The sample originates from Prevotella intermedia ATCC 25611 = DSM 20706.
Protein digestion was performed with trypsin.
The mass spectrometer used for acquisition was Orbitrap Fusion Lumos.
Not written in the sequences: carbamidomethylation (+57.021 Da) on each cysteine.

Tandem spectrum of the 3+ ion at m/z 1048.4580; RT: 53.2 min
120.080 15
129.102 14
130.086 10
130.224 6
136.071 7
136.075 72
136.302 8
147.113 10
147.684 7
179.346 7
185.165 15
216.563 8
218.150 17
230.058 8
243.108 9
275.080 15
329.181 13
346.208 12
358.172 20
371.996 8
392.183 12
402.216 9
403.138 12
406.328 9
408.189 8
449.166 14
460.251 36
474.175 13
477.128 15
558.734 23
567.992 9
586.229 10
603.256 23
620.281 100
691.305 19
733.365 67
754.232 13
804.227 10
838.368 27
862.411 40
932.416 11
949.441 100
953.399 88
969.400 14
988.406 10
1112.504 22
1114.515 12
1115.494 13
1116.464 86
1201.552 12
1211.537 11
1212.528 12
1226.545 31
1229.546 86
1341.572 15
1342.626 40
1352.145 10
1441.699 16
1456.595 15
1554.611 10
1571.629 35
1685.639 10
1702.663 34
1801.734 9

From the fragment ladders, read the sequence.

Since the precursor at m/z 1048.4580 has charge 3+, its neutral mass is 3142.352 Da.

Start at 19.018 (water plus a proton) and follow the y series from the C-terminus:
y1 147.113: +128.095 = K
y2 218.150: +71.037 = A
y3 346.208: +128.058 = Q
y4 460.251: +114.043 = N
y5 620.281: +160.030 = C(+57.02)
y6 733.365: +113.084 = L/I
y7 862.411: +129.046 = E
y8 949.441: +87.030 = S
y9 1112.504: +163.063 = Y
y10 1226.545: +114.041 = N
y11 1341.572: +115.027 = D
y12 1456.595: +115.023 = D
y13 1571.629: +115.034 = D
y14 1702.663: +131.034 = M
y15 1801.734: +99.071 = V
Difference between MH+ and the last y ion: 1341.63 = an unread stretch

b series, read from the N-terminus, beginning at a proton (1.007):
b? 358.172: +357.165 = an unread stretch
b? 691.305: +333.133 = a gap consistent with F + W, or M(+15.99) + W
b? 838.368: +147.063 = F
b? 953.399: +115.031 = D
b? 1116.464: +163.065 = Y
b? 1229.546: +113.082 = L/I
b? 1342.626: +113.080 = L/I
b? 1441.699: +99.073 = V

Sequence with mass gaps: <357.165><333.133>FDYLLVMDDDNYSELCNQAK. Mass does not tell L from I, so L stands for either.

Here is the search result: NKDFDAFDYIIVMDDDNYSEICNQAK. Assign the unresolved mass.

NKD accounts for the 357.165 gap (calc. 357.165).
FDA accounts for the 333.133 gap (calc. 333.132).
Whole peptide: calculated 3142.354 Da, measured 3142.352.

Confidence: 0.99
Ions assigned: 120.080 is Imm-F | 129.102 is y1-H2O | 130.086 is y1-NH3 | 136.075 is Imm-Y | 147.113 is y1 | 218.150 is y2 | 243.108 is int(NQ) | 275.080 is int(CN) | 329.181 is y3-NH3 | 346.208 is y3 | 358.172 is b3 | 392.183 is int(DYI) | 403.138 is int(CNQ) | 449.166 is int(DFDA) | 460.251 is y4 | 474.175 is int(CNQA) | 477.128 is int(MDDD) | 558.734 is b9^2 | 603.256 is y5-NH3 | 620.281 is y5 | 691.305 is b6 | 733.365 is y6 | 838.368 is b7 | 862.411 is y7 | 932.416 is y8-NH3 | 949.441 is y8 | 953.399 is b8 | 1112.504 is y9 | 1116.464 is b9 | 1201.552 is a10 | 1211.537 is b10-H2O | 1212.528 is b10-NH3 | 1226.545 is y10 | 1229.546 is b10 | 1341.572 is y11 | 1342.626 is b11 | 1441.699 is b12 | 1456.595 is y12 | 1554.611 is y13-NH3 | 1571.629 is y13 | 1685.639 is y14-NH3 | 1702.663 is y14 | 1801.734 is y15